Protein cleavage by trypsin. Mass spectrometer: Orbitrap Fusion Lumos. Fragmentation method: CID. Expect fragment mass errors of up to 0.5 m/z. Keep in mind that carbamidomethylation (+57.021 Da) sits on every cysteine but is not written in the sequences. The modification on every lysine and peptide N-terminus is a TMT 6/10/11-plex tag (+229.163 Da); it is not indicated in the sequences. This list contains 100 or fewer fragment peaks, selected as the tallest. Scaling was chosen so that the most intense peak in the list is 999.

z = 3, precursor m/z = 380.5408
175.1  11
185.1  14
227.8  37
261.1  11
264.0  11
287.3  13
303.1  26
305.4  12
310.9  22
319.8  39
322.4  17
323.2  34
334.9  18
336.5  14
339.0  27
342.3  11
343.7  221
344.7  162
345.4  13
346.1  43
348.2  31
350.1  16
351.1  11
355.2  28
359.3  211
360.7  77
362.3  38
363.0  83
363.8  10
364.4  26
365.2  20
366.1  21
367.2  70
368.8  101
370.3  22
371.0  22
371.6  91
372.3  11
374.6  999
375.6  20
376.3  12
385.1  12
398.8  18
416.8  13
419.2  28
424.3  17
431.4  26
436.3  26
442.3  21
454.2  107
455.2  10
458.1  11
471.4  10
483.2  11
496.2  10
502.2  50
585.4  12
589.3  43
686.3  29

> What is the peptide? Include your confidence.
HSPSAQQR - 0.99

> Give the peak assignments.
303.1 y2 | 319.8 b4 2+ | 343.7 y6 2+ | 355.2 b5 2+ | 367.2 b1 | 374.6 parent-H2O 3+ | 419.2 b6 2+ | 454.2 b2 | 455.2 b2 iso1 | 502.2 y4 | 589.3 y5 | 686.3 y6

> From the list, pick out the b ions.
b1, b2, b4, b5 and b6.

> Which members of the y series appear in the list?
y2, y4, y5 and y6.